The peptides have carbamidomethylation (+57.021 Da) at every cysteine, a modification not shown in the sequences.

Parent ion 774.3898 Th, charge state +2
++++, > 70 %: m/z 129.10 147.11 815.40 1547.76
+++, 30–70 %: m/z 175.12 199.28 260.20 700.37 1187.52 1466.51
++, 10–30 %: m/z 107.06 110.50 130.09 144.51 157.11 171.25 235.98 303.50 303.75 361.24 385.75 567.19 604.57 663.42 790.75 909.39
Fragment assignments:
1547.76 prec
129.10 y(1)-H2O
815.40 b(7)
147.11 y(1)
1187.52 b(10)
260.20 y(2)
700.37 b(6)
130.09 y(1)-NH3
361.24 y(3)
Best candidate: KSNRVDDNEETLK
Est. probability: 90%
Competing matches: none
Modifications: none
Calculated mass: 1546.7587 Da
Explained intensity: 60%
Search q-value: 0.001
Order not shown by the fragments: K1-D6, N8-E10

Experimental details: Sample from Schistosoma mansoni. The sample: material: esophageal fragment; time: adult, 45 days after mouse infection. Proteins were subjected to digestion with trypsin.